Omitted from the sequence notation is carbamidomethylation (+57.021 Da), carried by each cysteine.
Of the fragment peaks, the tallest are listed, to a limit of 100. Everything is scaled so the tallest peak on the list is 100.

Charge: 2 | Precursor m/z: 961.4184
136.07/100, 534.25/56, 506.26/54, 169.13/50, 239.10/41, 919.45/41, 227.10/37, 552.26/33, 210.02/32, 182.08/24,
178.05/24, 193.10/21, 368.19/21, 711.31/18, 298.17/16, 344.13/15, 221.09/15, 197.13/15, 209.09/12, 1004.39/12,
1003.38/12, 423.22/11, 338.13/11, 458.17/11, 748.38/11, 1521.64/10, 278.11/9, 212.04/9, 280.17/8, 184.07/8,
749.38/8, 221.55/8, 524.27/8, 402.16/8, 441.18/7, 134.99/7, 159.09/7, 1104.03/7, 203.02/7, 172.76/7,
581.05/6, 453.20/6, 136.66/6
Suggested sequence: EPEPVPVGNPMDNSGYGY
Reliability: 0.90
Modifications: none | Calculated mass: 1920.8200 Da | Precursor error: +1.2 ppm | Intensity explained: 68% | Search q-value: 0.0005 | From protein: Chaperonin 60 subunit beta 1, chloroplastic (CPN60B1, P21240) | Observed mass: 1920.822 Da | Order not shown by the fragments: E1-P2, E3-P4, P6-V7, G8-N9, P10-G15
Fragment annotation: Y immonium at 136.07; PV-CO internal at 169.13; y(1) at 182.08; PV internal at 197.13; b(2)-H2O at 209.09; y(2)-H2O at 221.09; b(2) at 227.10; y(2) at 239.10; GYG internal at 278.11; b(3)-H2O at 338.13; PMD internal at 344.13; PVGN internal at 368.19; y(3) at 402.16; PEPV internal at 423.22; y(4)-H2O at 441.18; b(4) at 453.20; NPMD internal at 458.17; a(5) at 524.27; b(5)-H2O at 534.25; b(5) at 552.26; b(7) at 748.38; b(9) at 919.45; y(9) at 1003.38; y(9) 13C at 1004.39

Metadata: organism=Arabidopsis thaliana. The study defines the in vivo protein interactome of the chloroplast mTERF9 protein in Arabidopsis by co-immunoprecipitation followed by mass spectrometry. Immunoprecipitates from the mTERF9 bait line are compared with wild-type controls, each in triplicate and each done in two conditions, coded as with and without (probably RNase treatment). Digestion protease: trypsin. Mass spectrometer used: Q Exactive.